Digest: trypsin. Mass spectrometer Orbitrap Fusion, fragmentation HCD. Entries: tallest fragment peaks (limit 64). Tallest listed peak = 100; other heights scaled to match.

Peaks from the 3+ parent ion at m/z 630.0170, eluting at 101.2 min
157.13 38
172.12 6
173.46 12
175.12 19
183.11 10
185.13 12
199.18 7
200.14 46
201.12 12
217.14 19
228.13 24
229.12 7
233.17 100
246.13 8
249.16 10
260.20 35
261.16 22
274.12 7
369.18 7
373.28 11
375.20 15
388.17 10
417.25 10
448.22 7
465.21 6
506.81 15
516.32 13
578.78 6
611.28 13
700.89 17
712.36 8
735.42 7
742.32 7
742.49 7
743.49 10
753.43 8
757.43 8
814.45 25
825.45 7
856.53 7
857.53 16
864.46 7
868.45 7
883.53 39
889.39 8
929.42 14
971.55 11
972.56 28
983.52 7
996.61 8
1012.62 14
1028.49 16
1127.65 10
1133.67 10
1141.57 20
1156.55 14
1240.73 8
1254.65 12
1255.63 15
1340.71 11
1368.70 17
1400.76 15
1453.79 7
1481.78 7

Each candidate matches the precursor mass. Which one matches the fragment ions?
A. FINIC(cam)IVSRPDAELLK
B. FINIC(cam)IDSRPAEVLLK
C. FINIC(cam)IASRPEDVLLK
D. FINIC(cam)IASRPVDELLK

Option B: FINIC(cam)IDSRPAEVLLK. Matched ions (b and y): 10 for A, 12 for B, 10 for C and 10 for D.

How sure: almost certain, 99%
Peaks accounted for: 233.17 -> a2, 260.20 -> y2, 261.16 -> b2, 373.28 -> y3, 375.20 -> b3, 388.17 -> internal NIC(cam), 506.81 -> y9²⁺, 700.89 -> y12²⁺, 757.43 -> y13²⁺, 814.45 -> y14²⁺, 1012.62 -> y9, 1127.65 -> y10, 1240.73 -> y11, 1400.76 -> y12